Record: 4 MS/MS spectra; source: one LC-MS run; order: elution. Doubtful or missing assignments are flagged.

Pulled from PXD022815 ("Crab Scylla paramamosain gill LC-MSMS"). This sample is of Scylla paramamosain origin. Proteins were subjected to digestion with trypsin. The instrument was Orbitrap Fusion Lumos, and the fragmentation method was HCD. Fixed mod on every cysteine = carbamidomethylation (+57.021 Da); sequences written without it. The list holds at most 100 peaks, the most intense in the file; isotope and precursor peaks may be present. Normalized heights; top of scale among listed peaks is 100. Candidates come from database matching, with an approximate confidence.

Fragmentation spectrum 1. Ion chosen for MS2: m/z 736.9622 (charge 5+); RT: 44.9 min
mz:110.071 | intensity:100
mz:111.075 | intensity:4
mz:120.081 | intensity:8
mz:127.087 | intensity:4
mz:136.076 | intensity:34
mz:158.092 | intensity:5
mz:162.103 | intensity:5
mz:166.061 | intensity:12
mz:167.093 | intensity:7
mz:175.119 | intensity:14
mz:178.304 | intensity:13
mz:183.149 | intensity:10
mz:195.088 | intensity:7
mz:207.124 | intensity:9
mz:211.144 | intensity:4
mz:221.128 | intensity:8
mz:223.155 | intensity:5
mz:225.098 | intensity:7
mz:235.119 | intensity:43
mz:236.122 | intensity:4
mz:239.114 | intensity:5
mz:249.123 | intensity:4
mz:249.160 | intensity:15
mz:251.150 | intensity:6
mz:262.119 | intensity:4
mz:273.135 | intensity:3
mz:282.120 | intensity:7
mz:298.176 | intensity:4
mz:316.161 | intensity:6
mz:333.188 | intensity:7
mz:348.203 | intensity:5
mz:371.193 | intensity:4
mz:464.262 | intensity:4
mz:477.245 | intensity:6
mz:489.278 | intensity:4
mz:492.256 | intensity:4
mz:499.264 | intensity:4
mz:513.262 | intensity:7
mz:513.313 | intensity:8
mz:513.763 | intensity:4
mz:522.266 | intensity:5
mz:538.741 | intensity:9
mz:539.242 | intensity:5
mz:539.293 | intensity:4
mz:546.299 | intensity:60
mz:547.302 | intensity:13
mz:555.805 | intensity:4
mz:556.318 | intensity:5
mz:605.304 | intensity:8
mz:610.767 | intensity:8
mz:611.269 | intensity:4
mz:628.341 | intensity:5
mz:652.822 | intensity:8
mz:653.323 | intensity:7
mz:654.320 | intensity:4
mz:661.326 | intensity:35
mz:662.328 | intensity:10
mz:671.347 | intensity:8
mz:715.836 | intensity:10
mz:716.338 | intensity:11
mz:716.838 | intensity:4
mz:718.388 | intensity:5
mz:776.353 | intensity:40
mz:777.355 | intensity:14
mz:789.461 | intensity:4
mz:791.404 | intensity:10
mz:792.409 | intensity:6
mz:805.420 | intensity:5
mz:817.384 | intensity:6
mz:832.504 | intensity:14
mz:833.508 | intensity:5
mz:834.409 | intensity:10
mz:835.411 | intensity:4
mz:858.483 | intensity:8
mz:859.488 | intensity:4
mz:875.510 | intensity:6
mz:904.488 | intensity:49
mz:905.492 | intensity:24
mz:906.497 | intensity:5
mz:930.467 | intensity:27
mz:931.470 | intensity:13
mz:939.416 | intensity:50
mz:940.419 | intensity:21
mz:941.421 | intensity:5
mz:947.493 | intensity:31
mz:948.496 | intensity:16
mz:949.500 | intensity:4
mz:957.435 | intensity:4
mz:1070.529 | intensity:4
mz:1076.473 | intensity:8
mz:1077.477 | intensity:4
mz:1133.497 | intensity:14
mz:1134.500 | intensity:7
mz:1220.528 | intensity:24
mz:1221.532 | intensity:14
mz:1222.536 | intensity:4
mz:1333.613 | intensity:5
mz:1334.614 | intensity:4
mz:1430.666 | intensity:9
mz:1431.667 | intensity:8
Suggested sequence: IYDK[Carbamyl]IRDPHLEQLSHTFNPLSGHYDDGGVSAR - 75%
What each peak is:
175.119	y(1) +R
333.188	y(3) +SA
489.278	y(5) +GV
546.299	y(6) +G
661.326	y(7) +D
776.353	y(8) +D
939.416	y(9) +Y
1076.473	y(10) +H
538.741	y(10)++
1133.497	y(11) +G
1220.528	y(12) +S
610.767	y(12)++
1333.613	y(13) +L
1430.666	y(14) +P
715.836	y(14)++
947.493	b(7)
158.092	y(1)-NH3
316.161	y(3)-NH3
930.467	b(7)-NH3
249.160	a(2)
167.093	GH-CO internal
183.149	PL-CO internal
195.088	GH internal
207.124	PH-CO internal
211.144	PL internal
221.128	TF-CO internal
223.155	HL-CO internal
225.098	SH internal
235.119	PH internal
239.114	HT internal
249.123	TF internal
251.150	HL internal
262.119	FN internal
282.120	SGH internal
298.176	PLS internal
348.203	PHL internal
371.193	LEQ internal
477.245	PHLE internal
492.256	PLSGH internal
556.318	DK[Carbamyl]IR internal
605.304	PHLEQ internal
718.388	PHLEQL internal
110.071	immonium H
120.081	immonium F
136.076	immonium Y
111.075	immonium H isotope
236.122	PH internal isotope
539.242	y(10)++ isotope
547.302	y(6) isotope
611.269	y(12)++ isotope
662.328	y(7) isotope
716.338	y(14)++ isotope
716.838	y(14)++ 2nd isotope
777.355	y(8) isotope
931.470	b(7)-NH3 isotope
940.419	y(9) isotope
941.421	y(9) 2nd isotope
948.496	b(7) isotope
949.500	b(7) 2nd isotope
1077.477	y(10) isotope
1134.500	y(11) isotope
1221.532	y(12) isotope
1222.536	y(12) 2nd isotope
1334.614	y(13) isotope
1431.667	y(14) isotope

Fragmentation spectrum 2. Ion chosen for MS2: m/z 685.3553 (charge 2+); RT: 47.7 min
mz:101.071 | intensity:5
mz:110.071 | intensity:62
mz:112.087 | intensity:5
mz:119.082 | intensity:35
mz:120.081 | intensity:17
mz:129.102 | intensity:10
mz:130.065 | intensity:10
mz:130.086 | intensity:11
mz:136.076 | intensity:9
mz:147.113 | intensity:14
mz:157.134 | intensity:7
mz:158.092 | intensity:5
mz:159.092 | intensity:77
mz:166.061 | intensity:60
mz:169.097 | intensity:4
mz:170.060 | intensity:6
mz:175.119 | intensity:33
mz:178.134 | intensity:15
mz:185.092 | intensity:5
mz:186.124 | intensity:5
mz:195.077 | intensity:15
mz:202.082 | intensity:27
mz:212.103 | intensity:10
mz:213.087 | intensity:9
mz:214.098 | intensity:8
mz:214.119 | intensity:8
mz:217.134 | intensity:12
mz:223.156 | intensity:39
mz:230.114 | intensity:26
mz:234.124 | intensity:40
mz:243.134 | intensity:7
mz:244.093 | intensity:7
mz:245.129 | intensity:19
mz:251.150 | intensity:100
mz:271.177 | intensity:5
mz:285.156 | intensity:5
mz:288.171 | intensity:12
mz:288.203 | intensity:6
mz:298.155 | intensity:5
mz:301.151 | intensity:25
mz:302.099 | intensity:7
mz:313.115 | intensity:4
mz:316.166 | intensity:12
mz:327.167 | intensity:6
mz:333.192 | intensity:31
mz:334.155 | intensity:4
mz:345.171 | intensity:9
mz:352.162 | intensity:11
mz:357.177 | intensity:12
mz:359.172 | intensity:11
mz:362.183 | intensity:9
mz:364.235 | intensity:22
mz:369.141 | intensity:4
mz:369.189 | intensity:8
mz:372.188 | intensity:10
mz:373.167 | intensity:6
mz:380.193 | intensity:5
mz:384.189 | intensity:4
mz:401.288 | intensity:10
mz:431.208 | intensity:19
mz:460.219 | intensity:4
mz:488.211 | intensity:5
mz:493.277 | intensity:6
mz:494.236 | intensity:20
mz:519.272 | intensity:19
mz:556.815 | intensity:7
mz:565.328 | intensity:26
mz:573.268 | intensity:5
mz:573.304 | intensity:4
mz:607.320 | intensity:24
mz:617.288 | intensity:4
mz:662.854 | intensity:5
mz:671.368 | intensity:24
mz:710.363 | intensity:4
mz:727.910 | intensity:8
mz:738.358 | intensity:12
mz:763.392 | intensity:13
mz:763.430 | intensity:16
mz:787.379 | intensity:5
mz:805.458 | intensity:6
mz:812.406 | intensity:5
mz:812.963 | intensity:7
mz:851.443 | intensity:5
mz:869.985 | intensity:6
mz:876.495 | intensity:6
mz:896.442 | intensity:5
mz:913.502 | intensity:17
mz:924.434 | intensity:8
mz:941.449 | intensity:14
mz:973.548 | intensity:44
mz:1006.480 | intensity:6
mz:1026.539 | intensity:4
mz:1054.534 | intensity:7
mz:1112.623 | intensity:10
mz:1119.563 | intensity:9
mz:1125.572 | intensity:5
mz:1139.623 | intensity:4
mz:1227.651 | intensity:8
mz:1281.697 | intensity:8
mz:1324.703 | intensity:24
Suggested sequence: IHLENPFWWK - 99%
What each peak is:
147.113	y(1) +K
333.192	y(2) +W
519.272	y(3) +W
763.392	y(5) +PF
1006.480	y(7) +EN
1119.563	y(8) +L
251.150	b(2) +IH
364.235	b(3) +L
493.277	b(4) +E
607.320	b(5) +N
851.443	b(7) +PF
129.102	y(1)-H2O
130.086	y(1)-NH3
316.166	y(2)-NH3
223.156	a(2)
357.177	LEN internal
359.172	NPF internal
362.183	HLE-H2O internal
380.193	HLE internal
431.208	PFW internal
488.211	ENPF internal
494.236	HLEN internal
617.288	PFWW internal
110.071	immonium H
120.081	immonium F
159.092	immonium W

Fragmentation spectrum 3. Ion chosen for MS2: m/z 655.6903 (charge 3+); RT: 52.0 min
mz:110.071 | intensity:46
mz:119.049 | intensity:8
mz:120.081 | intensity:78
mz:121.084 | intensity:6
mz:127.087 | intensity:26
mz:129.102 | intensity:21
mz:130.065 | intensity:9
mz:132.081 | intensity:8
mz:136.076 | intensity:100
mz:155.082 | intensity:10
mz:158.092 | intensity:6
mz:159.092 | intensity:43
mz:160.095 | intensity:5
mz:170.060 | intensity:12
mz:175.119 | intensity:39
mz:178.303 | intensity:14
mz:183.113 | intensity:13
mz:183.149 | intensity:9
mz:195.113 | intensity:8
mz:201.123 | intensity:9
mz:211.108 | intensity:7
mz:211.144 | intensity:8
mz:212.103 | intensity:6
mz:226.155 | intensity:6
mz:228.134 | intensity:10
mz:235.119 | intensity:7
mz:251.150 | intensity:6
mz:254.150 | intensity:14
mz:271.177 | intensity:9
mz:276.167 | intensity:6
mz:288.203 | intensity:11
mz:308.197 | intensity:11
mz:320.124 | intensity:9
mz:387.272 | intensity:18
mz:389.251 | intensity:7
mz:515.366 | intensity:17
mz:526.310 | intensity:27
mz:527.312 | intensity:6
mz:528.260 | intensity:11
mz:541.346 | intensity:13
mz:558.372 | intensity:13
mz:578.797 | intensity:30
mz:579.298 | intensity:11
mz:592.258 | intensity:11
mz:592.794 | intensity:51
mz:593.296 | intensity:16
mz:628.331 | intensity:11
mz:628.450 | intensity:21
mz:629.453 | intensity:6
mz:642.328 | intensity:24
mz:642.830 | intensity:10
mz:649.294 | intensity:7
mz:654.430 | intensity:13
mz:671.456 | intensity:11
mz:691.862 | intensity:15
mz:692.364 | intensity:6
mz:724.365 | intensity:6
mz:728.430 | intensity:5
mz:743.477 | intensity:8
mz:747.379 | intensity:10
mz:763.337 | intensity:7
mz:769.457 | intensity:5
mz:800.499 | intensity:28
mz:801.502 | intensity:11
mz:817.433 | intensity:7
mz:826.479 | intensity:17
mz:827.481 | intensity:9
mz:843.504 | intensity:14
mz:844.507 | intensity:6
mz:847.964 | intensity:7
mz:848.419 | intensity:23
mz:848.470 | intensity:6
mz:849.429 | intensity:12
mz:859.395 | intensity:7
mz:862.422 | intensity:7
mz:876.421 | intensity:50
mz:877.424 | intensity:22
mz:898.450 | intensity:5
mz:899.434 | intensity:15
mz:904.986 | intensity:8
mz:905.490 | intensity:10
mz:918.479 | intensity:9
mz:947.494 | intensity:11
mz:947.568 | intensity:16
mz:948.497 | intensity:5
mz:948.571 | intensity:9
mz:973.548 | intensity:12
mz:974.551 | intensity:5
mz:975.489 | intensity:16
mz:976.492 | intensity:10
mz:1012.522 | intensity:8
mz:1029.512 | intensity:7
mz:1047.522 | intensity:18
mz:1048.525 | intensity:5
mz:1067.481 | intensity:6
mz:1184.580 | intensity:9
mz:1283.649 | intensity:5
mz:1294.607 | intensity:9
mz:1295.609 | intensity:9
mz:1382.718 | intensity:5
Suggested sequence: LNTFRDEVFGDIK[Carbamyl]VLR - 90%
What each peak is:
175.119	y(1) +R
288.203	y(2) +L
387.272	y(3) +V
558.372	y(4) +K[Carbamyl]
671.456	y(5) +I
843.504	y(7) +GD
228.134	b(2) +LN
747.379	b(6)
876.421	b(7) +E
975.489	b(8) +V
1294.607	b(11) +FGD
158.092	y(1)-NH3
271.177	y(2)-NH3
541.346	y(4)-NH3
769.457	y(6)-NH3
826.479	y(7)-NH3
973.548	y(8)-NH3
211.108	b(2)-NH3
859.395	b(7)-NH3
947.494	a(8)
320.124	FGD internal
120.081	immonium F
121.084	immonium F isotope
827.481	y(7)-NH3 isotope
844.507	y(7) isotope
877.424	b(7) isotope
948.497	a(8) isotope
974.551	y(8)-NH3 isotope
976.492	b(8) isotope
1295.609	b(11) isotope

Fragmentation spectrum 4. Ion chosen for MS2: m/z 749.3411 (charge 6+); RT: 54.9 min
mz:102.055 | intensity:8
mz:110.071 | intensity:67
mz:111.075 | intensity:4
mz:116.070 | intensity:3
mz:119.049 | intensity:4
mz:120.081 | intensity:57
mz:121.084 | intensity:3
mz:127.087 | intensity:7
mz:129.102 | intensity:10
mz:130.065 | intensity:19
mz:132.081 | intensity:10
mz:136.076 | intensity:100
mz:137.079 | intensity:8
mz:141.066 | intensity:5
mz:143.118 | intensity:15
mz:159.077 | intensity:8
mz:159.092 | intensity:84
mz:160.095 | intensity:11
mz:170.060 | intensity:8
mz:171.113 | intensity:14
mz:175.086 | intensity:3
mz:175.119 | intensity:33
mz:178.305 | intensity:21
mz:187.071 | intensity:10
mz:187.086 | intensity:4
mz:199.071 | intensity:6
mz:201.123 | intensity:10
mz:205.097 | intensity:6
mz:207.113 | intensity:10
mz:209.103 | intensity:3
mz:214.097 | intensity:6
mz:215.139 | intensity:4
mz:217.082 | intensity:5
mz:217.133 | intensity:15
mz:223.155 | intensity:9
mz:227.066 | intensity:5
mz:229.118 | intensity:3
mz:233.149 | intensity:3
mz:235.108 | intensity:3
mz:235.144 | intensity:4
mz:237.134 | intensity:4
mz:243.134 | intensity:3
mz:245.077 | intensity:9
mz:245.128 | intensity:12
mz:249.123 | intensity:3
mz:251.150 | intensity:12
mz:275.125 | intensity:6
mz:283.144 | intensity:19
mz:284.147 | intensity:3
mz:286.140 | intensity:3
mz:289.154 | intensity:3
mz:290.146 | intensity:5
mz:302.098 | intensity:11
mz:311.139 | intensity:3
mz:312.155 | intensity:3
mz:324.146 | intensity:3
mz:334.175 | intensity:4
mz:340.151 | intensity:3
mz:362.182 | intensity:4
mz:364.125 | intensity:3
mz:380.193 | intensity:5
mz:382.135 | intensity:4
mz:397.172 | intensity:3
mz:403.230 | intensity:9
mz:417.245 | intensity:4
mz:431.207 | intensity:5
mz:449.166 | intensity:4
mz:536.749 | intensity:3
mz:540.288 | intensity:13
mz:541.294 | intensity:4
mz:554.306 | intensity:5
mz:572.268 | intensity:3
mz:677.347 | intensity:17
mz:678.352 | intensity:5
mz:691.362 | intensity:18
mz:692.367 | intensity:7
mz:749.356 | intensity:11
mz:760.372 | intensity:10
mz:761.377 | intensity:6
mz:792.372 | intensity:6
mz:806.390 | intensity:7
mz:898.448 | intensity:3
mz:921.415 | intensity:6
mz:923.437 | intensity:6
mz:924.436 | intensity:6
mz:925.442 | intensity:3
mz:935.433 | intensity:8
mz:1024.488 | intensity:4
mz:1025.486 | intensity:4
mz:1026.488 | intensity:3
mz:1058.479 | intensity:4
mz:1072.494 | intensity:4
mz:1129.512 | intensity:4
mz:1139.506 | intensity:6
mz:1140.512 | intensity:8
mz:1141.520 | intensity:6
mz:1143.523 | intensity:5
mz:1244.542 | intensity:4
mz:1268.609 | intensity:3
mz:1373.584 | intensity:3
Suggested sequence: VAYFGEDIGM[Oxidation]NTHHVTWHLEFPFWWDDAHEDHHIER as its M+1 isotope - 85%
What each peak is:
175.119	y(1) +R
417.245	y(3) +IE
554.306	y(4) +H
691.362	y(5) +H
806.390	y(6) +D
935.433	y(7) +E
1072.494	y(8) +H
536.749	y(8)++
1143.523	y(9) +A
572.268	y(9)++
1373.584	y(11) +DD
171.113	b(2) +VA
334.175	b(3) +Y
143.118	a(2)
159.077	GE-CO internal
187.071	GE internal
201.123	VT internal
205.097	FG internal
207.113	AY-CO internal
209.103	AH internal
215.139	LE-CO internal
217.082	ED-CO internal
217.133	FP-CO internal
223.155	HL-CO internal
227.066	ED-H2O internal
229.118	DI internal
235.108	AY internal
237.134	HV internal
243.134	LE internal
245.077	ED internal
245.128	FP internal
251.150	HL internal
275.125	HH internal
283.144	YF-CO internal
286.140	DIG internal
302.098	GED internal
311.139	YF internal
324.146	WH internal
362.182	HLE-H2O internal
364.125	HED-H2O internal
380.193	HLE internal
382.135	HED internal
431.207	PFW internal
449.166	FGED internal
102.055	immonium E
110.071	immonium H
120.081	immonium F
136.076	immonium Y
159.092	immonium W
111.075	immonium H isotope
121.084	immonium F isotope
137.079	immonium Y isotope
160.095	immonium W isotope
284.147	YF-CO internal isotope
692.367	y(5) isotope